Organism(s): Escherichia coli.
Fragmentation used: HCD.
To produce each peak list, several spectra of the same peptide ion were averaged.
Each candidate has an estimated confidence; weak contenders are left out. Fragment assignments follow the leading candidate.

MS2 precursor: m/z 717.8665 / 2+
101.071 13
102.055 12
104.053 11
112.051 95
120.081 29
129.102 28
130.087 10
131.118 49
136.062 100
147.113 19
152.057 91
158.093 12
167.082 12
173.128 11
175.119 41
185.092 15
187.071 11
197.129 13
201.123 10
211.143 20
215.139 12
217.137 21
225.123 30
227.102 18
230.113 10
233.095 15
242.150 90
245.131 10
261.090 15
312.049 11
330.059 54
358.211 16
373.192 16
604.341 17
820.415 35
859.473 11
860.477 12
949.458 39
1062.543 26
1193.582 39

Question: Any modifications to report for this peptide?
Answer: No modification to report.

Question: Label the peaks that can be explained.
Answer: {"175.12": "y1 +R", "604.34": "y5", "820.42": "y7 +SE", "949.46": "y8 +E", "1062.54": "y9 +L", "1193.58": "y10 +M", "242.15": "b2 +LQ", "373.19": "b3 +M", "158.09": "y1-NH3", "358.21": "y3-NH3", "225.12": "b2-NH3", "101.07": "imm. Q", "102.06": "imm. E", "104.05": "imm. M"}

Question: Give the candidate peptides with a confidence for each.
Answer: LQMLESETQLSR [99%]